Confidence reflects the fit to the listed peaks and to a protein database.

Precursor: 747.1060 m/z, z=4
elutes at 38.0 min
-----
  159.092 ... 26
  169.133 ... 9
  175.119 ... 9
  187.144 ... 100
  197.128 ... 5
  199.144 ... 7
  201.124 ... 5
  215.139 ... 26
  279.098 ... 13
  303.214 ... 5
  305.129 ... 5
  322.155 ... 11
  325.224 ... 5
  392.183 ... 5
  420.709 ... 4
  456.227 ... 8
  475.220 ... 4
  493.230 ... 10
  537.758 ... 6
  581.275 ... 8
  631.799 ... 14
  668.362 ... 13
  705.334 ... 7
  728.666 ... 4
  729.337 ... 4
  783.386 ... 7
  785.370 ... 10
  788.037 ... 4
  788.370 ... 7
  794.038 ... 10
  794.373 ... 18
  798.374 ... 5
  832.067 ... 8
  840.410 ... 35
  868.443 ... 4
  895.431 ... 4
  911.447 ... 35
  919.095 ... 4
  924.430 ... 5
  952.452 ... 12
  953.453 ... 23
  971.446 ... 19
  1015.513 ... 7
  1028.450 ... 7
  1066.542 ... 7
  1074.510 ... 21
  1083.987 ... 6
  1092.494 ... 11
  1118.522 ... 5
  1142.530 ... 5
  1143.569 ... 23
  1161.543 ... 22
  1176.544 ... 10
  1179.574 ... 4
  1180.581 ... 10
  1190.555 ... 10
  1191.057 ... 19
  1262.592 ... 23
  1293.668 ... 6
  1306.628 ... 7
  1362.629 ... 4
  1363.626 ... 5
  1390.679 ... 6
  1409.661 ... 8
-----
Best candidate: TLYDIPVKDTEDWFTSYAGDNNHKR (0.99)
Modified residues: none
Chemical formula: C133H193N35O44
Theoretical neutral mass: 2984.3941 Da
Precursor mass error: +0.3 ppm
Intensity explained: 70%
Bond coverage: 16 of 24
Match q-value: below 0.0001
Protein: YD repeat protein (Fjoh_0606, A5FMC0)
Neutral mass: 2984.395 Da
Peaks accounted for: immonium W = 159.092, y1 = 175.119, a2 = 187.144, b2-H2O = 197.128, b2 = 215.139, internal-YD = 279.098, y2 = 303.214, internal-PVK = 325.224, internal-LYD = 392.183, y7²⁺ = 420.709, y8²⁺ = 456.227, b4-H2O = 475.220, b4 = 493.230, y9²⁺ = 537.758, y10²⁺ = 581.275, y11²⁺ = 631.799, y5 = 668.362, y12²⁺ = 705.334, y18³⁺ = 728.666, y6 = 783.386, y20³⁺ = 794.038, y20³⁺ M+1 = 794.373, y13²⁺ = 798.374, y7 = 840.410, y8 = 911.447, y23³⁺ = 924.430, y17²⁺ = 1028.450, y9 = 1074.510, y18-NH3²⁺ = 1083.987, y18²⁺ = 1092.494, y10 = 1161.543, y20²⁺ = 1190.555, y20²⁺ M+1 = 1191.057, y11 = 1262.592, b12 = 1390.679, y12 = 1409.661
Probable co-eluting peptide: WYGAFTQLEYSK (2+, m/z 746.86): y7 = 868.443, y8 = 1015.513, y10 = 1143.569, y11 = 1306.628

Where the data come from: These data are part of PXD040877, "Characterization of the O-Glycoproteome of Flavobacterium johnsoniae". Taxonomy: Flavobacterium johnsoniae UW101. Peptides were produced with trypsin as the protease. Acquisition was done on Orbitrap Fusion Lumos.